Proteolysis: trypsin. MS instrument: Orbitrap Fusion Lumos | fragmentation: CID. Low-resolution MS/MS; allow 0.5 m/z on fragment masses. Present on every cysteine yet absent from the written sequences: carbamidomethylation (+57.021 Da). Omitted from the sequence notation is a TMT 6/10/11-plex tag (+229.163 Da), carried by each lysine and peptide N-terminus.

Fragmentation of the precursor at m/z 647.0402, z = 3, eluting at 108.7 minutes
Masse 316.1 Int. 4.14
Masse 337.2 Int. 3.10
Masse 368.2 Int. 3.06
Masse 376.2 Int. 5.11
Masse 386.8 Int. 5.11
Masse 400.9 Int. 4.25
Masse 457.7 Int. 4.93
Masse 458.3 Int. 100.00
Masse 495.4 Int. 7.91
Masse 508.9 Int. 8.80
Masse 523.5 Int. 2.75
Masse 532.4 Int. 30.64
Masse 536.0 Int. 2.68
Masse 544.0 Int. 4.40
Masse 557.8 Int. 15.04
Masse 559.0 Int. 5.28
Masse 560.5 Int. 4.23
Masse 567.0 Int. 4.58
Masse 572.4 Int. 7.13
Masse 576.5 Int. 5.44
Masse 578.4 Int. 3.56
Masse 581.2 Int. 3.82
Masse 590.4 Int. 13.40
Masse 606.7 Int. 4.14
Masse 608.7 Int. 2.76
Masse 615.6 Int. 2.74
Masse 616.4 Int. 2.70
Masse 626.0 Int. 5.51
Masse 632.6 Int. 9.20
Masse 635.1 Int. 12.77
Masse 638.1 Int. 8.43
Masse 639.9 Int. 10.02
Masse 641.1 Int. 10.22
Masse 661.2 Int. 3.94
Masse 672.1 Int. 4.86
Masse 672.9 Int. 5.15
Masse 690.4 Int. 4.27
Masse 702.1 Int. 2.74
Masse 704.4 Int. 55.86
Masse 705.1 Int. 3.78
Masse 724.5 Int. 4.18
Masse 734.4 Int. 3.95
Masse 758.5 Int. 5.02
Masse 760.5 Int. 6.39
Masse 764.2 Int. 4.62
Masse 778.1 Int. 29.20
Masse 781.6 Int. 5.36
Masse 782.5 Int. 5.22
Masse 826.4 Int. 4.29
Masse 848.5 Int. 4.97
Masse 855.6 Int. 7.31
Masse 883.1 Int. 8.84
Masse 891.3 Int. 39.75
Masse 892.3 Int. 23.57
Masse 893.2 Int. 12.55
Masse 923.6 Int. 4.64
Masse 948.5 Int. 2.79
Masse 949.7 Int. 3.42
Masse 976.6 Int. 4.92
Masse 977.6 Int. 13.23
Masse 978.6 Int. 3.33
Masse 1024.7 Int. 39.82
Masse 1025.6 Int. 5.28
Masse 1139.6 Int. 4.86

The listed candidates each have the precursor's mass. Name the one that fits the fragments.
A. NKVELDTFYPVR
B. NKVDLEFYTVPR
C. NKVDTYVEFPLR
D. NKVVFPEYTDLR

Which one? C, NKVDTYVEFPLR. Totals of matched b and y ions: 4 for A, 8 for B, 15 for C and 7 for D.

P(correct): 99%
Matched peaks: 532.4: y4, 760.5: y6, 923.6: y7, 1024.7: y8, 1139.6: y9, 458.3: b4^2, 508.9: b5^2, 590.4: b6^2, 639.9: b7^2, 704.4: b8^2, 778.1: b9^2, 883.1: b11^2, 641.1: parent-18^3, 1025.6: y8 isotope